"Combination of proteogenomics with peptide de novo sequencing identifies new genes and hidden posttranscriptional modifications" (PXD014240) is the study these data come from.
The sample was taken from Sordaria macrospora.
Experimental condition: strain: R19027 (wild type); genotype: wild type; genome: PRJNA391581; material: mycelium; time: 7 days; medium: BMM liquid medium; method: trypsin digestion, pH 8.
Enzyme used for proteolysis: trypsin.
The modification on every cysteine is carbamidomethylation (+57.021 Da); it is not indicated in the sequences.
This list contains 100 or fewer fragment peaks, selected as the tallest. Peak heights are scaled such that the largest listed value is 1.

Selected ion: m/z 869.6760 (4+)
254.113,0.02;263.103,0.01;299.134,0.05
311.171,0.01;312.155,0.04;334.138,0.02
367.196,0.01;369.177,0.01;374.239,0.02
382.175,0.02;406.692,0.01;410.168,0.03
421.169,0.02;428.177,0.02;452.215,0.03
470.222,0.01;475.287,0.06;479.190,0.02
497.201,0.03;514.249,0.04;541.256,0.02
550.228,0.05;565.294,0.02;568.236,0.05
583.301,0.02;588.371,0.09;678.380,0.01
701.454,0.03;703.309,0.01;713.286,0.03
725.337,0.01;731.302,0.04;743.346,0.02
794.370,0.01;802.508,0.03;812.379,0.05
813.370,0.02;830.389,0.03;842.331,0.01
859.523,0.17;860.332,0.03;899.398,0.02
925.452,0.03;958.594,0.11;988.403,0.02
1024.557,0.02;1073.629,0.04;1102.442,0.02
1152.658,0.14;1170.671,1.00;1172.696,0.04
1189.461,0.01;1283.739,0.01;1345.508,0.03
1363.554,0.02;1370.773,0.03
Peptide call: SFFDAYEQNSSSPSSLETQSIPDVGTILTNLK
Conf.: very strong, 99%
Calculated monoisotopic mass: 3474.6678 Da
Precursor error: +2.0 ppm
Protein: RNA polymerase II subunit A C-terminal domain phosphatase (SMACR_08633, A0A8S8ZGJ3)
Species: Sordaria macrospora
Residues the ladder does not order: S1-F3, P13-Q19, N30-K32
Fragment annotation:
int. FD	263.103
int. PDV	312.155
int. FDA	334.138
int. PDVG	369.177
y3	374.239
b3	382.175
int. FFD	410.168
int. YEQ	421.169
int. PDVGT	470.222
y4	475.287
b4-H2O	479.190
b4	497.201
int. PSSLE	514.249
b5-H2O	550.228
b5	568.236
y5	588.371
y6	701.454
a6	703.309
b6-H2O	713.286
b6	731.302
y7	802.508
b7-H2O	842.331
y8	859.523
b7	860.332
y9	958.594
b8	988.403
y10	1073.629
b9	1102.442
y11-H2O	1152.658
y11	1170.671
b10	1189.461
y12	1283.739
b12	1363.554
y13	1370.773